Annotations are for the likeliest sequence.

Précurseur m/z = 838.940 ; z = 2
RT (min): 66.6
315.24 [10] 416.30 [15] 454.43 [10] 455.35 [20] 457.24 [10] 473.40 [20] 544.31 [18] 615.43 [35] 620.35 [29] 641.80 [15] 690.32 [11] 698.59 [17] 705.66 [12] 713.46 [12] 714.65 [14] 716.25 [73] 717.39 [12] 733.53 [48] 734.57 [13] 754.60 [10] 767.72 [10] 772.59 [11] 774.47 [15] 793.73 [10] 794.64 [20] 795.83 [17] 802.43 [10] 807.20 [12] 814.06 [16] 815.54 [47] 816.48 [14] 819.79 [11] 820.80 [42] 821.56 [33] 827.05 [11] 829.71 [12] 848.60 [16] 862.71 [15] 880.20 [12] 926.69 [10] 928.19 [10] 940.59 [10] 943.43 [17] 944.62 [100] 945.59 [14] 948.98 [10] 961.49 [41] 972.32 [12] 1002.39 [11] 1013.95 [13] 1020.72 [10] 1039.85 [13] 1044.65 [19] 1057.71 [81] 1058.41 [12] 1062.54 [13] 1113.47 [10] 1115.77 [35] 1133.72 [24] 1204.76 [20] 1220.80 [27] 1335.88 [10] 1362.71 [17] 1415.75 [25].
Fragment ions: 315.24 y3, 416.30 y4, 473.40 y5, 544.31 y6, 615.43 y7, 716.25 y8, 815.54 y9, 944.62 y10, 1057.71 y11, 1220.80 y12, 1335.88 y13, 457.24 b4, 620.35 b5, 733.53 b6, 862.71 b7, 961.49 b8, 1062.54 b9, 1133.72 b10, 1204.76 b11, 1362.71 b13, 455.35 y5-H2O, 943.43 b8-H2O, 1044.65 b9-H2O, 1115.77 b10-H2O, 1415.75 b14-H2O, 717.39 y8+i, 734.57 b6+i, 816.48 y9+i, 945.59 y10+i
Peptide call: LDIDYIEVTAAGTAPK
ID confidence: firm, 99%
Other contenders: nothing close
Modified residues: none; Formula: C75H121N17O26; Monoisotopic mass: 1675.8669 Da; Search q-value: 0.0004; Protein: ABC-type glycerol-3-phosphate transport system, substrate-binding protein (SAMN02745229_03858, A0A1M6F6Y6); Position in protein: 512-527; Taxon: Butyrivibrio fibrisolvens; Order taken from the database: L1-I3, A14-K16

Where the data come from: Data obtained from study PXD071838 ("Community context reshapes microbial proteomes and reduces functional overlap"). Proteins were subjected to digestion with trypsin. The fragmentation method was CID. The fragment scans are low resolution (about ±0.5 m/z).